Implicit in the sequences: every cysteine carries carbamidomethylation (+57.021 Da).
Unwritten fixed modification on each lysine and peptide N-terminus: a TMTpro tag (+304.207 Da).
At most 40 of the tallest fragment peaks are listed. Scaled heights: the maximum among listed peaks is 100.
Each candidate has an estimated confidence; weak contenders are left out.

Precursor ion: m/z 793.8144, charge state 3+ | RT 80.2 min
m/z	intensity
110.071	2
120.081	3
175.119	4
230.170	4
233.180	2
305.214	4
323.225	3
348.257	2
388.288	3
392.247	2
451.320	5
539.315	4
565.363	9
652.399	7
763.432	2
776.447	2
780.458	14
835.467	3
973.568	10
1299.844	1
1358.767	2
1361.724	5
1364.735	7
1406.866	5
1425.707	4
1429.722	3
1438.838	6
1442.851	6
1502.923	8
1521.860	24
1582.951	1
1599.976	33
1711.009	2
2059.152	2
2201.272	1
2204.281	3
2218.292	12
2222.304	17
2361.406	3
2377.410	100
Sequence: SFLQPPKPLSSLSTLR
Match probability: 0.99
Not ruled out: none found
Chemical formula: C97[13C]14H185N23[15N]4O29
Calculated mass: 2378.4183 Da
Explained intensity: 30%
Cleavages seen: 8 of 15
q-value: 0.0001
Organism: Rattus norvegicus
Residues whose order the peaks leave open: P6-K7, P8-L9, S10-L15
Peak labels: 120.081 = imm(F), 175.119 = y1, 305.214 = tag ion, 392.247 = b1, 539.315 = b2, 652.399 = b3, 763.432 = y7, 780.458 = b4, 973.568 = y9, 1406.866 = b7, 1502.923 = y11, 1582.951 = y12-NH3, 1599.976 = y12, 1711.009 = y13-NH3

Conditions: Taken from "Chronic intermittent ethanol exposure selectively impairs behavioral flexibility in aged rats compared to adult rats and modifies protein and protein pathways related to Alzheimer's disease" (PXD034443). The analysed material came from Rattus norvegicus. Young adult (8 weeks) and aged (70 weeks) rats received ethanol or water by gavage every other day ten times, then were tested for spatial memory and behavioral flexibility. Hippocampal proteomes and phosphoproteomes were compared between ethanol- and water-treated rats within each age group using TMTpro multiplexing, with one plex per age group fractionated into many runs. Sample conditions: material: hippocampus; time: aged (70 weeks old at start); tmt mix: ethanol gavage and water gavage rats; fraction: 3. Proteolytic enzyme: trypsin. Note that the instrument was Q Exactive HF.